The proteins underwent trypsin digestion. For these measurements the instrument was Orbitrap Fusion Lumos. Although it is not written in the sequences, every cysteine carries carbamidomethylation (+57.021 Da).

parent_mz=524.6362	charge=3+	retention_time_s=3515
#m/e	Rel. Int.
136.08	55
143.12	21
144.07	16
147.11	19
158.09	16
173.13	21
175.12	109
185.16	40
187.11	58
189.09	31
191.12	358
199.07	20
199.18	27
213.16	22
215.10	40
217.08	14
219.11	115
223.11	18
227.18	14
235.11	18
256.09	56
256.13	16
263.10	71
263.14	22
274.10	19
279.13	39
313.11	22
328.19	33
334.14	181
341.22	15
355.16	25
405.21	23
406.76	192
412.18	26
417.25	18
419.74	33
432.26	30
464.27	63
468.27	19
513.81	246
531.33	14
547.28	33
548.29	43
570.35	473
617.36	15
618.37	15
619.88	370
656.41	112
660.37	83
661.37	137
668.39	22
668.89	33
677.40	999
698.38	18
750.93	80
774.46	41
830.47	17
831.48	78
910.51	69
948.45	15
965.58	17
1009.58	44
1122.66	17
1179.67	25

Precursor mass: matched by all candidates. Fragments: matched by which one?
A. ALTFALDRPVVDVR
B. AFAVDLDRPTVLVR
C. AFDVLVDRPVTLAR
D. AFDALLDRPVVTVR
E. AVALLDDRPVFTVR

Best fit: C
Series b and y, matched ions: 3 for A, 4 for B, 11 for C, 6 for D and 3 for E.

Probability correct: 99%
Peak assignments: 158.09: y_1-NH3 | 175.12: y_1 | 185.16: internal VL-CO | 187.11: internal DV-CO | 191.12: a_2 | 213.16: internal VL | 215.10: internal DV | 219.11: b_2 | 235.11: internal FD-CO | 263.10: internal FD | 328.19: internal DVL | 334.14: b_3 | 406.76: y_7(2+) | 464.27: y_8(2+) | 513.81: y_9(2+) | 570.35: y_10(2+) | 619.88: y_11(2+) | 656.41: y_6 | 668.39: y_12-H2O(2+) | 668.89: y_12-NH3(2+) | 677.40: y_12(2+) | 750.93: y_13(2+) | 910.51: y_8-NH3 | 1009.58: y_9-NH3 | 1122.66: y_10-NH3